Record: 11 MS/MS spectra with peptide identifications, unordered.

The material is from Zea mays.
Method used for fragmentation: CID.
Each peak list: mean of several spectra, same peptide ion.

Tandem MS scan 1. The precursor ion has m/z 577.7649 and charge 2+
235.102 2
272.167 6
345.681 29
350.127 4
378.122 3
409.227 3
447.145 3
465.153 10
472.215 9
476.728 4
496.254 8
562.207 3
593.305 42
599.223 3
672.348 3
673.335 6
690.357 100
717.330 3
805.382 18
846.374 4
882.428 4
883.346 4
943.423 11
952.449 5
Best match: SDFDPPSHPR
Assignment confidence: 99%
Calculated monoisotopic mass: 1153.5152 Da
Bonds covered: 7 of 9
Annotated peaks:
  272.167 y2
  345.681 y6++
  350.127 b3
  378.122 internal-DFD
  409.227 y3
  447.145 b4-H2O
  465.153 b4
  476.728 y8++
  496.254 y4
  562.207 b5
  593.305 y5
  672.348 y6-H2O
  673.335 y6-NH3
  690.357 y6
  805.382 y7
  883.346 b8
  952.449 y8

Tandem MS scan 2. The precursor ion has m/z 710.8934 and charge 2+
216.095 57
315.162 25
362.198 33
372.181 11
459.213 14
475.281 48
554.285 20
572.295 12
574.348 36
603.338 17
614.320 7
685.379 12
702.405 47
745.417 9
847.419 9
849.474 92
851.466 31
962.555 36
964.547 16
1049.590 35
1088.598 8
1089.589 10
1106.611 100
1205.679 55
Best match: SQVGSIFQVLNTK
Assignment confidence: 99%
Calculated monoisotopic mass: 1419.7722 Da
Bonds covered: 9 of 12
Annotated peaks:
  216.095 b2
  315.162 b3
  362.198 y3
  372.181 b4
  459.213 b5
  475.281 y4
  554.285 b6-H2O
  572.295 b6
  574.348 y5
  603.338 y11++
  685.379 y6-NH3
  702.405 y6
  847.419 b8
  849.474 y7
  962.555 y8
  1049.590 y9
  1088.598 y10-H2O
  1089.589 y10-NH3
  1106.611 y10
  1205.679 y11

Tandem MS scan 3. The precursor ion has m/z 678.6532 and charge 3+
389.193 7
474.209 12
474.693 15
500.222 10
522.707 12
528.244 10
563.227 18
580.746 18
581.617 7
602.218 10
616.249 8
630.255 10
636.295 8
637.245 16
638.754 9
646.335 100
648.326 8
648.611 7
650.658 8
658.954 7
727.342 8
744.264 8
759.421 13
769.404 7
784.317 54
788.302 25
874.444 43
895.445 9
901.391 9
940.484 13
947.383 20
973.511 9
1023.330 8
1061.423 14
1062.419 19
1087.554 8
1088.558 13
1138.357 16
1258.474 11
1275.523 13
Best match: SHEPADFYNVDIPLDSSK
Assignment confidence: 90%
Calculated monoisotopic mass: 2032.9378 Da
Bonds covered: 7 of 17
Annotated peaks:
  522.707 b9-NH3++
  580.746 b10++
  637.245 b6
  646.335 y6
  759.421 y7
  784.317 b7
  874.444 y8
  947.383 b8
  973.511 y9
  1061.423 b9
  1087.554 y10
  1258.474 b11-NH3
  1275.523 b11

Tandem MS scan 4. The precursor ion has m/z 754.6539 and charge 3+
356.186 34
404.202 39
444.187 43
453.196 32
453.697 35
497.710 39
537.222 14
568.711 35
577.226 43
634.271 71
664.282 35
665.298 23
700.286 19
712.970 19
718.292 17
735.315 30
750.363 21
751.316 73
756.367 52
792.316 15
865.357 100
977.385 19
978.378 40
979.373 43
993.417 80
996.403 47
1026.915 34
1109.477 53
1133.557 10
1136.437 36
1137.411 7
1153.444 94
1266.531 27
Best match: QNLDYTC[+57.0215]TLC[+57.0215]QNSMEAGEK
Assignment confidence: 99%
Calculated monoisotopic mass: 2260.9399 Da
Bonds covered: 10 of 18
Annotated peaks:
  356.186 b3
  404.202 y4
  453.196 b4-H2O
  568.711 y10-NH3++
  577.226 y10++
  634.271 b5
  664.282 y6
  718.292 b6-NH3
  735.315 b6
  751.316 y7
  865.357 y8
  978.378 b8-H2O
  979.373 b8-NH3
  993.417 y9
  996.403 b8
  1109.477 b9
  1153.444 y10
  1266.531 y11

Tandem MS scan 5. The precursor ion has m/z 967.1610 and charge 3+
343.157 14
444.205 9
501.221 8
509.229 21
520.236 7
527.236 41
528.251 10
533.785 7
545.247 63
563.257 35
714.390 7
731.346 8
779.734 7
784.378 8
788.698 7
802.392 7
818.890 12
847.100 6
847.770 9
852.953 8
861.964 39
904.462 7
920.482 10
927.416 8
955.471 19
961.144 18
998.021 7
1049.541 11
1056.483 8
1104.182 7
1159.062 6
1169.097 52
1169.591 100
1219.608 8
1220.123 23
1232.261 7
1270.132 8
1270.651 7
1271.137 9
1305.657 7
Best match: STTATTPAASSSNPPTPEAVLYAIHSLSK
Assignment confidence: 90%
Calculated monoisotopic mass: 2898.4611 Da
Bonds covered: 9 of 28
Annotated peaks:
  343.157 b4-H2O
  444.205 b5-H2O
  501.221 internal-PAASSS
  545.247 b6-H2O
  563.257 b6
  714.390 y13++
  731.346 b8
  784.378 b9-H2O
  802.392 b9
  852.953 y16-H2O++
  861.964 y16++
  904.462 y27+++
  961.144 p-H2O+++
  1049.541 y20++
  1169.097 y23++
  1169.591 y23++ iso1
  1219.608 y24++
  1270.132 y25++
  1270.651 y25++ iso1
  1271.137 y25++ iso2
  1305.657 y26++

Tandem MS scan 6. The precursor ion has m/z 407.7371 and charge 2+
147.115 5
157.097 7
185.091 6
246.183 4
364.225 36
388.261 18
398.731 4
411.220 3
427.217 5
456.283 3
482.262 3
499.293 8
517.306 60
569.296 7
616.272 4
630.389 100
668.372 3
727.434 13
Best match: SPLEAAVK
Assignment confidence: 99%
Calculated monoisotopic mass: 813.4596 Da
Bonds covered: 6 of 7
Taxon: Zea mays
Annotated peaks:
  147.115 y1
  157.097 a2
  185.091 b2
  246.183 y2
  364.225 y7++
  388.261 y4
  398.731 p-H2O++
  427.217 b4
  482.262 internal-PLEAA
  499.293 y5-H2O
  517.306 y5
  569.296 b6
  630.389 y6
  668.372 b7
  727.434 y7

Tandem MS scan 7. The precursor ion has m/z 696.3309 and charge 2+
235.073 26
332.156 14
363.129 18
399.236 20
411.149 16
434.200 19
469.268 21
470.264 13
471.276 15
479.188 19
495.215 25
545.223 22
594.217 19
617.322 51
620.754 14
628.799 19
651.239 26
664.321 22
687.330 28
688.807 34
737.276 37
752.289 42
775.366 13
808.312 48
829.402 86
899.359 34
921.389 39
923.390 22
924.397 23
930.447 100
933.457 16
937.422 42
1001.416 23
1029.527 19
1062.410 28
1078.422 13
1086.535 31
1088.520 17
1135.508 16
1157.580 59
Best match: SM[+15.9949]AGVTPDPELMK
Assignment confidence: 99%
Calculated monoisotopic mass: 1390.6472 Da
Bonds covered: 7 of 12
Annotated peaks:
  235.073 b2
  363.129 b4
  545.223 b6-H2O
  617.322 y5
  664.321 p-CH4SO++
  687.330 p-H2O++
  829.402 y7
  930.447 y8
  937.422 b10-CH4SO
  1001.416 b10
  1029.527 y9
  1086.535 y10
  1157.580 y11

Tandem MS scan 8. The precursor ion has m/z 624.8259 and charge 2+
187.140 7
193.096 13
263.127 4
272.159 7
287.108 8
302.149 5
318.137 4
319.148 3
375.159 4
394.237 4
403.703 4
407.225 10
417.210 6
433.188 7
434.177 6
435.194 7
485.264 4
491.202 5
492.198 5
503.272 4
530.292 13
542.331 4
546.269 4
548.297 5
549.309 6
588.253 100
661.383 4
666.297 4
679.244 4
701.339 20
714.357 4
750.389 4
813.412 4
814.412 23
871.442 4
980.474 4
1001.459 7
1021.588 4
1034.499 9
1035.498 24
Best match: TLGYLLPGFMH
Assignment confidence: 99%
Calculated monoisotopic mass: 1247.6373 Da
Bonds covered: 8 of 10
Annotated peaks:
  187.140 a2
  272.159 b3
  287.108 y2
  302.149 internal-PGF
  417.210 b4-H2O
  433.188 internal-PGFM
  434.177 y3
  491.202 y4
  530.292 b5-H2O
  548.297 b5
  588.253 y5
  661.383 b6
  701.339 y6
  814.412 y7
  1034.499 y9

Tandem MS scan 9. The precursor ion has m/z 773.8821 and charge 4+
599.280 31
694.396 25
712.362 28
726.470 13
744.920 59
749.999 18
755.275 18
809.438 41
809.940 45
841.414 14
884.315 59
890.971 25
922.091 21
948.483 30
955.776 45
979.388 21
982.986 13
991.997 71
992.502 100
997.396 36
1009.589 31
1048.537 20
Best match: TFTC[+57.0215]MNELISDYETGALHPADVKPALAK
Assignment confidence: 90%
Calculated monoisotopic mass: 3091.4995 Da
Bonds covered: 11 of 27
Annotated peaks:
  694.396 y14++
  726.470 y7
  744.920 y15++
  755.275 b6
  809.438 y16++
  809.940 y16++ iso1
  884.315 b7
  890.971 y17++
  948.483 y18++
  979.388 b8-H2O
  982.986 y19-H2O++
  991.997 y19++
  992.502 y19++ iso1
  997.396 b8
  1009.589 y10
  1048.537 y20++

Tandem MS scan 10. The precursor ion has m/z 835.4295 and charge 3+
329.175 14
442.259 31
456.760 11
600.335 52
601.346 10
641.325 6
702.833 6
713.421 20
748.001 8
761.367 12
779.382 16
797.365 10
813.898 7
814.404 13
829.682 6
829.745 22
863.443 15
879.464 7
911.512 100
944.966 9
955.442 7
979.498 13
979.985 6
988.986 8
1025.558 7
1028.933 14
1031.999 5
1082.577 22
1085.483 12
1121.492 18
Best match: TNLLSSYVTNNSQGNPTITNLPR
Assignment confidence: 99%
Calculated monoisotopic mass: 2503.2667 Da
Bonds covered: 11 of 22
Taxon: Zea mays
Annotated peaks:
  329.175 b3
  442.259 b4
  600.335 y5
  601.346 y5 iso1
  713.421 y6
  761.367 b7-H2O
  779.382 b7
  813.898 y15++
  814.404 y15++ iso1
  829.745 p-NH3+++
  863.443 y16++
  911.512 y8
  944.966 y17++
  979.498 b9
  979.985 y18-NH3++
  1025.558 y9
  1031.999 y19++
  1082.577 y10

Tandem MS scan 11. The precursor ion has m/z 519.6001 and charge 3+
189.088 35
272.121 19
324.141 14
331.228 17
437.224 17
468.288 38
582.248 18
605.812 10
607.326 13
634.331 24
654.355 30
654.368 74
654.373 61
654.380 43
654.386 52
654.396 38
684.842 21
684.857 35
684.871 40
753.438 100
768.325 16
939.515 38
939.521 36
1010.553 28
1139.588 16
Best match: STTGAEAWVWHLAK
Assignment confidence: 99%
Calculated monoisotopic mass: 1555.7783 Da
Bonds covered: 10 of 13
Annotated peaks:
  189.088 b2
  272.121 b3-H2O
  324.141 internal-WH
  331.228 y3
  437.224 internal-WHL
  468.288 y4
  605.812 y10++
  634.331 y11++
  654.373 y5
  684.857 y12++
  753.438 y6
  939.521 y7
  1010.553 y8
  1139.588 y9